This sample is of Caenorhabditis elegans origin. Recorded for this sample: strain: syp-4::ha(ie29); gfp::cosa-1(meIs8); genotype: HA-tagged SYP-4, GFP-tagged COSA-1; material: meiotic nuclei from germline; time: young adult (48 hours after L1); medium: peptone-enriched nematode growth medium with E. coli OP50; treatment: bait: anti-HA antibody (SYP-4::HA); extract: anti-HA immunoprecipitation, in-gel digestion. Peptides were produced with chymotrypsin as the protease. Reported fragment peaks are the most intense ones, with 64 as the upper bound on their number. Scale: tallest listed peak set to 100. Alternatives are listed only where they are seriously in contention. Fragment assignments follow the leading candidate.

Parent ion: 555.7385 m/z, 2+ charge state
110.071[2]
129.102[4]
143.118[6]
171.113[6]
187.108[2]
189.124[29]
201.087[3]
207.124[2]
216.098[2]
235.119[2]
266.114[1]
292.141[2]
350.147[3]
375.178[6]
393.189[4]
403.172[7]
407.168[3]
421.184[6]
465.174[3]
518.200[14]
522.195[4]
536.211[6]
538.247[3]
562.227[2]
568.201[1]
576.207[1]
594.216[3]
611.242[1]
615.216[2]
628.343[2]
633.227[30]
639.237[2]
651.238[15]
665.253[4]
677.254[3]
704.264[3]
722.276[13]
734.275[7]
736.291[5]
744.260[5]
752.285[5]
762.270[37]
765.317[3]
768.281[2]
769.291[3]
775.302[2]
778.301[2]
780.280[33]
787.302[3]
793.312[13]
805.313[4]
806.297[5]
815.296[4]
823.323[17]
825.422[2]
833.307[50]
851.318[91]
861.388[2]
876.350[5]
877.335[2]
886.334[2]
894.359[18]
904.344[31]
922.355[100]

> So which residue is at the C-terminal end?
A = alanine.

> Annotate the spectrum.
y2: 189.12
b4: 421.18
b5: 536.21
b6: 651.24
b7: 780.28
b8: 851.32
b9: 922.36
y2-H2O: 171.11
b3-H2O: 266.11
b4-H2O: 403.17
b5-H2O: 518.20
b6-H2O: 633.23
b7-H2O: 762.27
b8-H2O: 833.31
b9-H2O: 904.34
a4: 393.19
a7: 752.29
a8: 823.32
a9: 894.36
int EA: 201.09
int PH-CO: 207.12
int PH: 235.12
int GPH: 292.14
int PHD: 350.15
int GPHD: 407.17
int PHDD: 465.17
int PHDDE: 594.22
int PHDDEA: 665.25
imm(H): 110.07

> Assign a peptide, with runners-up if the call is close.
- EGPHDDEAAVA 99%

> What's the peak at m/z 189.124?
That peak, m/z 189.124, is y2: the last 2 residues (VA), charge 1+.

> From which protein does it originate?
Elongation factor 2 (eef-2, P29691), residues 368 to 378.

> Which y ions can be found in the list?
y2.